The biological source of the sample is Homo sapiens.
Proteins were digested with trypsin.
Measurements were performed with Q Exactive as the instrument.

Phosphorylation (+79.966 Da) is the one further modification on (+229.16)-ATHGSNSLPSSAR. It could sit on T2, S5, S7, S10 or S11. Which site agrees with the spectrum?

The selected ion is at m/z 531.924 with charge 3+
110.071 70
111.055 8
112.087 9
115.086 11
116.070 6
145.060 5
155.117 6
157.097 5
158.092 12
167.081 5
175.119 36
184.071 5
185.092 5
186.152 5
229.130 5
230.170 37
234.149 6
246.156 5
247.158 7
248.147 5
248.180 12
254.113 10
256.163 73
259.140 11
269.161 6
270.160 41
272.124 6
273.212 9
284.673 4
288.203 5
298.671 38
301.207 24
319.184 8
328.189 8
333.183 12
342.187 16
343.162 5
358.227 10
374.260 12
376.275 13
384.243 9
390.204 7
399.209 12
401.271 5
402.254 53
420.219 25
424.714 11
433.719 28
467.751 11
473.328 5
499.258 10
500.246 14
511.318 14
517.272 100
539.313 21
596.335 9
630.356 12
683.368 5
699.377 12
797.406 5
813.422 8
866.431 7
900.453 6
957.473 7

The fragment evidence, b(5)++ at 342.187, b(6)++ at 399.209 and b(5) at 683.368, agrees with S7 but not with S5. The signal assigned to y(4) at 420.219, y(5) at 517.272 and y(6) at 630.356 is compatible with S7 and not with S10. The fragment evidence, y(4) at 420.219, y(5) at 517.272 and y(6) at 630.356, agrees with S7 but not with S11. S7 is the modified position, so the peptide reads (+229.16)-ATHGSNS(+79.97)LPSSAR.

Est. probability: 0.99
Peaks accounted for: 110.071 (immonium H) | 112.087 (immonium R-NH3) | 145.060 (int GS) | 157.097 (int PS-CO) | 158.092 (y(1)-NH3) | 167.081 (int PS-H2O) | 175.119 (y(1)) | 185.092 (int PS) | 229.130 (y(2)-NH3) | 230.170 (tag ion) | 246.156 (y(2)) | 254.113 (int PSS-H2O) | 259.140 (y(5)++) | 270.160 (b(3)++) | 272.124 (int PSS) | 273.212 (a(1)) | 298.671 (b(4)++) | 301.207 (b(1)) | 342.187 (b(5)++) | 343.162 (int PSSA) | 374.260 (a(2)) | 384.243 (b(2)-H2O) | 390.204 (b(6)-H2O++) | 399.209 (b(6)++) | 402.254 (b(2)) | 420.219 (y(4)) | 433.719 (b(7)-H3PO4++) | 500.246 (y(5)-NH3) | 511.318 (a(3)) | 517.272 (y(5)) | 539.313 (b(3)) | 596.335 (b(4)) | 630.356 (y(6)) | 683.368 (b(5)) | 699.377 (y(7)-H3PO4) | 797.406 (b(6)) | 813.422 (y(8)-H3PO4) | 866.431 (b(7)-H3PO4) | 900.453 (y(9)-H3PO4) | 957.473 (y(10)-H3PO4)